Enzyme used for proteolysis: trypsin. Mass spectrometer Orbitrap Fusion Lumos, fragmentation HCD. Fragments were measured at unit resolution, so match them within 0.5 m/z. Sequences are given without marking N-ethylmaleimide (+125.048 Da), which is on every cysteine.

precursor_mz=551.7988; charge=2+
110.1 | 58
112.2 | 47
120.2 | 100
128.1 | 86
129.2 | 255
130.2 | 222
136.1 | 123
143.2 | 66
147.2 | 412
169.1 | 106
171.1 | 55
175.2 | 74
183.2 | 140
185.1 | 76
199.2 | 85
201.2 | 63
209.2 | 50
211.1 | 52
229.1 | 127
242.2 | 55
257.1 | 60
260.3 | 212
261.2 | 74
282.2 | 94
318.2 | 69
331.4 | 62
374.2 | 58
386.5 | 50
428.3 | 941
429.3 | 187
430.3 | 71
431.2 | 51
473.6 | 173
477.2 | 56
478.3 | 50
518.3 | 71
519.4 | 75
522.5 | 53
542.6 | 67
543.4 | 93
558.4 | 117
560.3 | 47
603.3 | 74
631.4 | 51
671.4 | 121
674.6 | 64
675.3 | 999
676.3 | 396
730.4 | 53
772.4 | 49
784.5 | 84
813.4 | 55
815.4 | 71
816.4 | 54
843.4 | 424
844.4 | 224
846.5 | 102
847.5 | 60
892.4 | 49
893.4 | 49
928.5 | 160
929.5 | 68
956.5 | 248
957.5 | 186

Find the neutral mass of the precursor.
Using (m/z − 1.00728) × 2, the mass is 1101.583 Da.

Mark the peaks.
120.2 is imm(F), 129.2 is y_1-H2O, 147.2 is y_1, 229.1 is a_2, 242.2 is y_2-H2O, 257.1 is b_2, 260.3 is y_2, 331.4 is y_3, 428.3 is y_4, 429.3 is y_4 isotope, 473.6 is y_8²⁺, 543.4 is y_5, 560.3 is b_4, 675.3 is b_5, 676.3 is b_5 isotope, 772.4 is b_6, 815.4 is a_7, 843.4 is b_7, 844.4 is b_7 isotope, 846.5 is y_7, 847.5 is y_7 isotope, 928.5 is y_8-NH3 or a_8, 956.5 is b_8, 957.5 is b_8 isotope

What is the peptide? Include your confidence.
(+42.01)-DVFRDPALK (prob. 0.85)

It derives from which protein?
Large ribosomal subunit protein eL27 (RPL27, P61353, Homo sapiens), residues 99 to 107; number of other genes with the same peptide: 1.

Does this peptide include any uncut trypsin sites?
No cut occurred after R4, so the count is 1.

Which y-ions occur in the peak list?
y1, y2, y3, y4, y5, y7 and y8.

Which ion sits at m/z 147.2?
The identity of the m/z 147.2 peak is y_1: the last residue (K), charge 1+.